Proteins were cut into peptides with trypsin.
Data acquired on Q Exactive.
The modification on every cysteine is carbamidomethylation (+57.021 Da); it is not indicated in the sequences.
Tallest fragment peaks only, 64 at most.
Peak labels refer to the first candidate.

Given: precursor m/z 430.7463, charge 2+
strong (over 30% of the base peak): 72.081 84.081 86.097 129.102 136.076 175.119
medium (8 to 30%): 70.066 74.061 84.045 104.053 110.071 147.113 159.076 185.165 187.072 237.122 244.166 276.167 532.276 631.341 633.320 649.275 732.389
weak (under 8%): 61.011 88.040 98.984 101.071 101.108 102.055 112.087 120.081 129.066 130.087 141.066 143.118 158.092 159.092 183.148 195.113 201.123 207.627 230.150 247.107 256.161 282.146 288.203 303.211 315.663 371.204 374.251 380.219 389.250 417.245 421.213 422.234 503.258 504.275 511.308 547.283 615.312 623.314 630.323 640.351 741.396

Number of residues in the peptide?
A total of 7 residues.

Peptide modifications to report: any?
None to report.

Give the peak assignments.
ion	m/z
y1 +R	175.119
y2 +T	276.167
y3 +I	389.250
y4 +D	504.275
y5 +E	633.320
y6 +V	732.389
y1-NH3	158.092
y5-H2O	615.312
a1	101.108
parent-NH3^2+	422.234
V immonium	72.081
T immonium	74.061
E-H2O immonium	84.045
K-NH3 immonium	84.081
L/I immonium	86.097
D immonium	88.040
E immonium	102.055
R-NH3 immonium	112.087

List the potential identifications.
KVEDITR
Certainty: confident

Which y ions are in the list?
y1, y2, y3, y4, y5 and y6.